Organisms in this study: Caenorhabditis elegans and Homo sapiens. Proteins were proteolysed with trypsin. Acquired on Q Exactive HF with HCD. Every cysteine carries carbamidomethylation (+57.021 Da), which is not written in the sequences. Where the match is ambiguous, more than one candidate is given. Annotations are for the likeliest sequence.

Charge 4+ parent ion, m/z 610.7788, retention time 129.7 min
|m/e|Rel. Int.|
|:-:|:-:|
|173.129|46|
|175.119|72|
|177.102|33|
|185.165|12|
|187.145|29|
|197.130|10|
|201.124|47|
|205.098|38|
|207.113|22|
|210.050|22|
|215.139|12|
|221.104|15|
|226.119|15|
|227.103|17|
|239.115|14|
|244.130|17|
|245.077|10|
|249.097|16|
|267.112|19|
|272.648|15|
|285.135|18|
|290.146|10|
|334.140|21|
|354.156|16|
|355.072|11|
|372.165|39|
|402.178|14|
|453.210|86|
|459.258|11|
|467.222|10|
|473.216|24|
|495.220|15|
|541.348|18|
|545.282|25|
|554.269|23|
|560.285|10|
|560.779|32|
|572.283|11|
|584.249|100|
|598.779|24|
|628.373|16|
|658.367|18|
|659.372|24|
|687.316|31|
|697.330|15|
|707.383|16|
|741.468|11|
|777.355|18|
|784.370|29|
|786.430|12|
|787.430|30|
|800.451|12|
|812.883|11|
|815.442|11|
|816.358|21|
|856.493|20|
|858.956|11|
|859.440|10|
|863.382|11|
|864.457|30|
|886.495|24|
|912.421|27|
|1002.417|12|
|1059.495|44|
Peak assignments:
175.119	y1 +R
290.146	y2 +D
453.210	y3 +Y
584.249	y4 +M
697.330	y5 +L
784.370	y6 +S
912.421	y7 +Q
1059.495	y8 +F
598.779	y9 2+ +H
777.355	y12 2+ +DLE
812.883	y13 2+ +A
372.165	b3 +AYH
473.216	b4 +T
572.283	b5 +V
687.316	b6 +D
816.358	b7 +E
1002.417	b9 +AD
354.156	b3-H2O
554.269	b5-H2O
863.382	b15-H2O 2+
207.113	a2
173.129	TV-CO internal
201.124	TV internal
221.104	HT-H2O internal
239.115	HT internal
245.077	DE internal
249.097	EH-H2O internal
267.112	EH internal
285.135	HF internal
402.178	YHT internal
495.220	DLEH internal
Proposed peptide: AYHTVDEADLEHFQSLMYDR, 99%
PTMs: none
Molecular formula: C107H154N28O36S
Calculated monoisotopic mass: 2439.0801 Da
Mass error: +2.4 ppm
Share of listed intensity explained: 59%
Backbone bonds with an ion: 16 of 19
Source protein: Glucosidase 2 subunit beta (CELE_ZK1307.8, G5EC87)
Residues: 260-279
Taxon: Caenorhabditis elegans
Neutral mass: 2439.086 Da
Residues the ladder does not order: A1-H3, L10-E11